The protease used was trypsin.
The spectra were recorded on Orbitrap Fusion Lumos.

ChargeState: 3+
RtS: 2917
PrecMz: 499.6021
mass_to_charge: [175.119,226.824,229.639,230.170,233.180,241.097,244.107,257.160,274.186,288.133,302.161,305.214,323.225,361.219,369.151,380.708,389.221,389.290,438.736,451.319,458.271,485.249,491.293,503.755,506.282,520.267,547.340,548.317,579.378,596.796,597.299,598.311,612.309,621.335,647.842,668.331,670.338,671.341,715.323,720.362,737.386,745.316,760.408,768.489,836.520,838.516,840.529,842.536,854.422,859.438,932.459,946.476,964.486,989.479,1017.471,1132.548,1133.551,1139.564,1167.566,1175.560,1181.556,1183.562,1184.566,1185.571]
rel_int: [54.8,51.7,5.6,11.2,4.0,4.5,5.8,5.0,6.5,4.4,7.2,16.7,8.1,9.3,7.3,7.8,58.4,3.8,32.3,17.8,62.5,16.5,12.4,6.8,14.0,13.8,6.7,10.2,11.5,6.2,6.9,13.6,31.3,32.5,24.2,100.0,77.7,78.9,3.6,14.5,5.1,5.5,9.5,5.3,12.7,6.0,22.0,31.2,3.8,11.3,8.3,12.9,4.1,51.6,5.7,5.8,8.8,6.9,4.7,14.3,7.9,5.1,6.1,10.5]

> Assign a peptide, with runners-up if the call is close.
[TMTpro]-WGGDRYPSVR
Conf.: very high, 99%

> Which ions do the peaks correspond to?
  175.119 y1
  274.186 y2
  361.219 y3
  458.271 y4
  229.639 y4 2+
  621.335 y5
  389.221 y6 2+
  503.755 y9 2+
  491.293 b1
  548.317 b2
  720.362 b4
  438.736 b5 2+
  520.267 b6 2+
  612.309 b8 2+
  257.160 y2-NH3
  760.408 y6-NH3
  380.708 y6-NH3 2+
  932.459 y8-NH3
  989.479 y9-NH3
  859.438 b5-NH3
  305.214 tag ion

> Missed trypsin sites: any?
1, namely after R5.

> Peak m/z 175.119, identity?
m/z 175.119 is assigned as y1, that is, the last residue (R), charge 1+.

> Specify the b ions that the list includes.
b1, b2, b4, b5, b6 and b8.

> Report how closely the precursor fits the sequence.
Since the calculated m/z is 499.6025, the error works out to -0.8 ppm.